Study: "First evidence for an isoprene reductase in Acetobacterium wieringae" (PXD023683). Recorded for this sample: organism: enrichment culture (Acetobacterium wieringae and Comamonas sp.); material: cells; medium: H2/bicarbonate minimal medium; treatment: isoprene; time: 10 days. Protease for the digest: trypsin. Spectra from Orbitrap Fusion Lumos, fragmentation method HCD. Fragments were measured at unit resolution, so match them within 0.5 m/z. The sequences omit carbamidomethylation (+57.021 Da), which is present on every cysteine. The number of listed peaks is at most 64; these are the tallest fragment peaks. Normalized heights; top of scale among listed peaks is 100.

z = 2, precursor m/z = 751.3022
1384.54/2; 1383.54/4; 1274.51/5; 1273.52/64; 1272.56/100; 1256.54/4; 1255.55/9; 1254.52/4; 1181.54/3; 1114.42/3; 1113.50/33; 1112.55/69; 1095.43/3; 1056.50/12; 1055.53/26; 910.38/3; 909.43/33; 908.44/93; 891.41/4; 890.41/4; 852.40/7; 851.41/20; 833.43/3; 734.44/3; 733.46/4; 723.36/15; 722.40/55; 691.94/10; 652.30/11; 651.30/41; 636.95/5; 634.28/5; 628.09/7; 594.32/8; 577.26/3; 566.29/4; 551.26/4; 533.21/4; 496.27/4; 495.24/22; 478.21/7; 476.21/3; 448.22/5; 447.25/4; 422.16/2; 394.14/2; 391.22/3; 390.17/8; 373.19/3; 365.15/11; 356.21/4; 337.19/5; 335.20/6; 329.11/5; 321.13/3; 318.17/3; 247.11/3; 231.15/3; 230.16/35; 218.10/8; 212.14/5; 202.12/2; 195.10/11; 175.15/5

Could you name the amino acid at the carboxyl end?
It is arginine (R).

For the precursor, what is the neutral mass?
The m/z less the proton mass (1.00728), all multiplied by 2, is 1500.590 Da.

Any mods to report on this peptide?
No.

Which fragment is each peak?
175.15 y1
202.12 a2
212.14 b2-H2O
230.16 b2
318.17 y2-NH3
335.20 y2
373.19 b3-NH3
390.17 b3
391.22 b3 isotope
447.25 b4
478.21 y3-NH3
495.24 y3
496.27 y3 isotope
566.29 a5
594.32 y4 or b5
636.95 y11++
651.30 y5 or b6
691.94 y12-H2O++
722.40 y6
723.36 y6 isotope
851.41 y7 or b8
908.44 y8
909.43 y8 isotope
1055.53 y9
1056.50 y9 isotope
1095.43 y10-NH3
1112.55 y10
1113.50 y10 isotope
1254.52 y11-H2O
1255.55 y11-NH3
1256.54 y11-NH3 isotope
1272.56 y11
1273.52 y11 isotope
1383.54 y12-NH3
1384.54 y12-NH3 isotope

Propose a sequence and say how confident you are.
TQCGFGEAGVCCR, secure, 99%

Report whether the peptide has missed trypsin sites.
The peptide contains none.

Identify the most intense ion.
mz=1272.56; ion=y11; description=the last 11 residues (CGFGEAGVCCR), charge 1+

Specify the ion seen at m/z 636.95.
m/z 636.95 is assigned as y11++, that is, the last 11 residues (CGFGEAGVCCR), charge 2+.